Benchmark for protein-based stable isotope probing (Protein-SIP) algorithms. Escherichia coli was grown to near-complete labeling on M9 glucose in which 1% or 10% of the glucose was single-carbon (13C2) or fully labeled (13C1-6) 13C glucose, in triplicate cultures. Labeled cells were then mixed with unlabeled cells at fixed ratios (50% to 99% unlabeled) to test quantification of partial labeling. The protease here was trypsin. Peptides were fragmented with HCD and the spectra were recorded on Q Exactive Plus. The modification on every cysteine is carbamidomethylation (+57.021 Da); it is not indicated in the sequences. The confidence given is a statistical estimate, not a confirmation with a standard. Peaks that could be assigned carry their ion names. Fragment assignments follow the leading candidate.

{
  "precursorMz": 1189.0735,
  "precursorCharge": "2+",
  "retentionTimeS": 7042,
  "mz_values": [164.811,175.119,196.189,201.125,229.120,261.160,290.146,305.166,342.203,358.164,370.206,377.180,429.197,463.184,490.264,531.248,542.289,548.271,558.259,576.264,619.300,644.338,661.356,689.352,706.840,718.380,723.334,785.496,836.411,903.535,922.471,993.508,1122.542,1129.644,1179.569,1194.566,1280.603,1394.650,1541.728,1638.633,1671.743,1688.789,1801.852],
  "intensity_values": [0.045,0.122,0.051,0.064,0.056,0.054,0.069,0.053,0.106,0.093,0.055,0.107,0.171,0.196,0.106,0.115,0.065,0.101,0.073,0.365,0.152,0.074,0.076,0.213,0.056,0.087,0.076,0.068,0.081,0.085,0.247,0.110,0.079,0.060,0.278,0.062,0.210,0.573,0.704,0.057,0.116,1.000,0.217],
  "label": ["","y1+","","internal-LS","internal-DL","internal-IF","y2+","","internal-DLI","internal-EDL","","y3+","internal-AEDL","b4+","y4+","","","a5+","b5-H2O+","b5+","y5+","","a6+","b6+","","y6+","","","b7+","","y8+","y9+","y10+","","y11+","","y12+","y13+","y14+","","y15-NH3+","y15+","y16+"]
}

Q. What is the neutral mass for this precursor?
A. 2376.132 Da, found by subtracting 1.00728 from the m/z and multiplying the difference by 2.

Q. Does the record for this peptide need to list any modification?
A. None.

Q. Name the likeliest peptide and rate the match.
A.
1. FAEDLIFFNTGEAGFVELSDR - 99%

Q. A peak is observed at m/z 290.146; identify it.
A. The signal at m/z 290.146 corresponds to y2+, namely the last 2 residues (DR), charge 1+.

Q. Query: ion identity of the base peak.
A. m/z 1688.789 corresponds to y15+, i.e. the last 15 residues (FFNTGEAGFVELSDR), charge 1+.